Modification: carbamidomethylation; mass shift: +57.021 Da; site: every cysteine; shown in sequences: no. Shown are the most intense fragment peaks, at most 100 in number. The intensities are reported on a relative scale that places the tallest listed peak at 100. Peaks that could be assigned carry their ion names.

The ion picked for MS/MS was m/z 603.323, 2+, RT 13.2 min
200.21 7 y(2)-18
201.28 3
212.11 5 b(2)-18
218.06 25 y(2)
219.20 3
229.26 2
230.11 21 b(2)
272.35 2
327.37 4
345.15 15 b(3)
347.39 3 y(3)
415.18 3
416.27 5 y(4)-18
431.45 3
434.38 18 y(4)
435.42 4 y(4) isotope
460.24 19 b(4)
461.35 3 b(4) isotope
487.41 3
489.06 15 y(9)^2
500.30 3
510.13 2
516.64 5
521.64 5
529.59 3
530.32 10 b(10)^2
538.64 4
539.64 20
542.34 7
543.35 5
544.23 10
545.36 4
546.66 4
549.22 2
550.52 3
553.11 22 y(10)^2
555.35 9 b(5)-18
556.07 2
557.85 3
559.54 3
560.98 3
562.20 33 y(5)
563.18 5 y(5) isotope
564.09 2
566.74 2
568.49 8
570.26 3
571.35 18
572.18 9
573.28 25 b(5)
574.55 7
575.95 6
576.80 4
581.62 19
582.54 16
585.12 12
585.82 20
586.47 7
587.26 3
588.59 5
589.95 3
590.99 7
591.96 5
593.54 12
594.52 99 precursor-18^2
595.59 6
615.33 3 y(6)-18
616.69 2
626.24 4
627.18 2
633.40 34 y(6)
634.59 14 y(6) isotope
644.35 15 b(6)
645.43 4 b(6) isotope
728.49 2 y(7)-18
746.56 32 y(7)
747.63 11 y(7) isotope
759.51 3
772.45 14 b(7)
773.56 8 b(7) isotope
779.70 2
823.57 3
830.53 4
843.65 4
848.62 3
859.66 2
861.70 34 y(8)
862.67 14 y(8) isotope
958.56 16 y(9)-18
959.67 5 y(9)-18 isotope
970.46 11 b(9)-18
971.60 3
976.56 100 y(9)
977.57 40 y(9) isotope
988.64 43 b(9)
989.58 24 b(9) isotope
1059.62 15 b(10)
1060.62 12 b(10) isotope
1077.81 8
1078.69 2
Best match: TKDDLAKSEAK
Confidence: 99%
PTMs: none
Chemical formula: C50H88N14O20
Calculated monoisotopic mass: 1204.6299 Da
Share of listed intensity explained: 71%
Bonds covered: 10 of 10
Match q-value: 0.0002
Stretches of unproven order: none

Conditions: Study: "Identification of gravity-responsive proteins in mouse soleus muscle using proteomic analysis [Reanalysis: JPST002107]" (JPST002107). Material from Mus musculus was analysed. enzyme=trypsin. The spectra come from LTQ Orbitrap Elite, and fragmentation was by CID. Fragment tolerance: 0.5 m/z.